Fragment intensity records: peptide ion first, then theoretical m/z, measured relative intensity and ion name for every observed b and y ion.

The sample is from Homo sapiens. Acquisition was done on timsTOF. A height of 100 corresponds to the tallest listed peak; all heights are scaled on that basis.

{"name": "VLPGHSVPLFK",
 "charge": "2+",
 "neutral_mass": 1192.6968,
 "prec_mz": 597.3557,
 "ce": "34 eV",
 "mz_values": [690.419, 294.181, 603.386, 504.318, 981.552, 591.325, 900.530, 884.499],
 "intensity_values": [100, 91, 77, 63, 61, 44, 29, 27],
 "assignment": ["y6", "y2", "y5", "y4", "y9", "b6", "b9", "y8"]}

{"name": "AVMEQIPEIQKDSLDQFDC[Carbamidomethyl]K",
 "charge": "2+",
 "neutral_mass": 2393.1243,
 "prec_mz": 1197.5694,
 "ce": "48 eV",
 "mz_values": [569.239, 697.297, 1127.467, 672.339, 559.254],
 "intensity_values": [100, 95, 95, 60, 40],
 "assignment": ["y4", "y5", "y9", "b6", "b5"]}

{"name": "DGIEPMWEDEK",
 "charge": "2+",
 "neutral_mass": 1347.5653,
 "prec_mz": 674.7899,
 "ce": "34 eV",
 "mz_values": [934.398, 286.140, 415.182, 706.304, 520.225, 1063.440, 391.182, 829.355, 837.345, 276.155, 958.398, 643.276, 512.235, 1073.424, 1176.524],
 "intensity_values": [100, 26, 23, 21, 17, 15, 12, 9, 8, 7, 7, 6, 4, 3, 3],
 "assignment": ["y7", "b3", "b4", "y5", "y4", "y8", "y3", "b7", "y6", "y2", "b8", "b6", "b5", "b9", "y9"]}

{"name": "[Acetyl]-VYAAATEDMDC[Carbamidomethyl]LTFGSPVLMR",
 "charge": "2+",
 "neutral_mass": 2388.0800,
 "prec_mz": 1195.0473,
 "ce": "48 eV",
 "mz_values": [615.365, 305.150, 906.487, 1120.618, 619.309, 759.418, 419.243, 447.224, 748.351, 1007.534, 702.397, 863.378, 1109.446, 1687.698],
 "intensity_values": [100, 86, 83, 64, 62, 58, 47, 47, 46, 44, 38, 36, 30, 20],
 "assignment": ["y5", "b2", "y8", "y10", "b6", "y7", "y3", "b4", "b7", "y9", "y6", "b8", "b10", "b15"]}

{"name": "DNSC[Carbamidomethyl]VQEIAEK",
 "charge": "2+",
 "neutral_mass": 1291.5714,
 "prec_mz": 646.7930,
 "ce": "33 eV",
 "mz_values": [317.109, 717.378, 276.155, 347.193, 589.319, 976.477, 477.140, 1063.509, 816.446, 946.393],
 "intensity_values": [100, 74, 70, 62, 55, 50, 48, 45, 43, 26],
 "assignment": ["b3", "y6", "y2", "y3", "y5", "y8", "b4", "y9", "y7", "b8"]}

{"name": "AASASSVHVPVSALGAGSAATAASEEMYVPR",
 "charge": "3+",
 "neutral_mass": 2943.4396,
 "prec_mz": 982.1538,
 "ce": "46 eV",
 "mz_values": [582.804, 1081.498, 639.346, 667.857, 534.303, 272.172, 794.387, 731.886, 846.439, 574.283, 968.000, 371.240, 1093.564, 1164.601, 775.402, 810.410, 1324.620, 1152.535, 665.344, 1462.765, 1253.583, 547.285, 1539.711, 1395.657, 1006.532, 1010.461, 711.342],
 "intensity_values": [100, 93, 73, 66, 61, 59, 56, 54, 50, 47, 42, 41, 41, 41, 38, 37, 36, 34, 33, 32, 32, 30, 29, 25, 24, 24, 16],
 "assignment": ["b13^2+", "y9", "b14^2+", "b15^2+", "y4", "y2", "y6", "b17^2+", "b20^2+", "b7", "b23^2+", "y3", "b12", "b13", "b18^2+", "b9", "y12", "y10", "y5", "b17", "y11", "b12^2+", "y15", "y13", "b11", "y8", "b8"]}

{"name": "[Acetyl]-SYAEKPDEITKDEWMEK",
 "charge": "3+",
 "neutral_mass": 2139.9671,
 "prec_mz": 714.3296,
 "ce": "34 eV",
 "mz_values": [1066.487, 533.747, 588.775, 833.368, 654.811, 710.336, 933.417, 593.275, 774.857, 483.223, 590.289, 493.193, 760.851, 407.196, 364.150, 276.155, 722.318, 924.938, 1176.542, 889.419, 837.345, 997.938, 1075.494, 962.410, 1006.469, 718.341, 824.898, 1179.571, 293.113, 965.440],
 "intensity_values": [100, 94, 91, 91, 81, 79, 72, 71, 67, 66, 62, 60, 60, 59, 55, 54, 53, 52, 47, 47, 43, 42, 42, 42, 40, 37, 35, 35, 28, 28],
 "assignment": ["y8", "y8^2+", "b10^2+", "b7", "y10^2+", "b12^2+", "b15^2+", "y4", "b13^2+", "y7^2+", "y9^2+", "b4", "y12^2+", "y3", "b3", "y2", "y5", "y15^2+", "b10", "y14^2+", "y6", "b16^2+", "b9", "b8", "y16^2+", "b6", "y13^2+", "y9", "b2", "y7"]}

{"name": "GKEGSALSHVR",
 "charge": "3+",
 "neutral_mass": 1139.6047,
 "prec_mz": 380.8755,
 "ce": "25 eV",
 "mz_values": [611.362, 372.188, 769.432, 315.166, 498.278, 411.246, 530.257, 542.299, 682.399],
 "intensity_values": [100, 62, 56, 52, 45, 43, 43, 42, 34],
 "assignment": ["y5", "b4", "y7", "b3", "y4", "y3", "b6", "y10^2+", "y6"]}

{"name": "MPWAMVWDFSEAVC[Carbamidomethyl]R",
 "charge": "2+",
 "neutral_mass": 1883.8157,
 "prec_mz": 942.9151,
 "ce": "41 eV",
 "mz_values": [434.218, 486.217, 335.150, 868.398, 617.257, 902.405, 721.330, 1169.504, 716.326, 415.180, 634.298, 983.425, 1550.681, 1268.573],
 "intensity_values": [100, 87, 79, 78, 58, 54, 50, 49, 46, 37, 29, 28, 25, 23],
 "assignment": ["y3", "b4", "y2", "y7", "b5", "b7", "y6", "y9", "b6", "b3", "y5", "y8", "b13", "y10"]}

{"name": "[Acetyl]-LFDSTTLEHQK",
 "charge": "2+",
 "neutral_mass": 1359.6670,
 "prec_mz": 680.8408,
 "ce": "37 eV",
 "mz_values": [412.230, 1058.511, 418.197, 856.452, 606.277, 505.229, 303.170, 654.357, 541.273, 949.451, 755.405, 1205.580, 943.484, 275.171],
 "intensity_values": [100, 89, 82, 61, 60, 49, 47, 44, 43, 42, 36, 35, 29, 20],
 "assignment": ["y3", "y9", "b3", "y7", "b5", "b4", "b2", "y5", "y4", "b8", "y6", "y10", "y8", "y2"]}

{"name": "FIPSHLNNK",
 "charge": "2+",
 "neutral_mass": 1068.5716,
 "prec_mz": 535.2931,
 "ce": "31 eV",
 "mz_values": [375.199, 809.426, 809.430, 712.374, 488.283, 582.303, 923.473, 261.160, 261.156, 625.342, 922.510],
 "intensity_values": [100, 25, 25, 20, 15, 14, 13, 9, 8, 8, 3],
 "assignment": ["y3", "y7", "b7", "y6", "y4", "b5", "b8", "b2", "y2", "y5", "y8"]}

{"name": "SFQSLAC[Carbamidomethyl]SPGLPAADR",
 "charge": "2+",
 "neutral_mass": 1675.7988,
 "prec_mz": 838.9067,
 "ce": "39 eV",
 "mz_values": [529.273, 235.108, 1043.494, 796.431, 642.357, 1114.531, 1227.615, 450.198, 363.166, 634.320, 432.220, 883.463, 794.350, 881.382, 1035.456, 1148.541, 699.378, 1316.630, 1314.647, 361.183, 563.282],
 "intensity_values": [100, 80, 63, 59, 58, 58, 52, 50, 46, 45, 43, 43, 40, 32, 29, 29, 27, 27, 25, 24, 20],
 "assignment": ["y5", "b2", "y10", "y8", "y6", "y11", "y12", "b4", "b3", "b6", "y4", "y9", "b7", "b8", "b10", "b11", "y7", "b13", "y13", "y3", "b5"]}

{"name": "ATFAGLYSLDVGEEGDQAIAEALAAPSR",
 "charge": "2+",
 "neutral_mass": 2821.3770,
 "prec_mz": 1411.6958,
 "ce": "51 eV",
 "mz_values": [359.204, 448.219, 561.303, 885.479, 614.362, 501.278, 1195.599, 724.366, 1039.510, 1138.578, 1069.600],
 "intensity_values": [100, 73, 72, 71, 54, 53, 48, 44, 42, 42, 38],
 "assignment": ["y3", "b5", "b6", "y9", "y6", "y5", "b12", "b7", "b10", "b11", "y11"]}

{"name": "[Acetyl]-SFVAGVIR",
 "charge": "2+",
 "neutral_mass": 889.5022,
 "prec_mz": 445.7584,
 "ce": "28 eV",
 "mz_values": [515.330, 444.293, 447.224, 277.118, 614.398, 387.271, 376.187, 288.203, 761.467, 504.245],
 "intensity_values": [100, 54, 43, 34, 32, 26, 21, 19, 16, 10],
 "assignment": ["y5", "y4", "b4", "b2", "y6", "y3", "b3", "y2", "y7", "b5"]}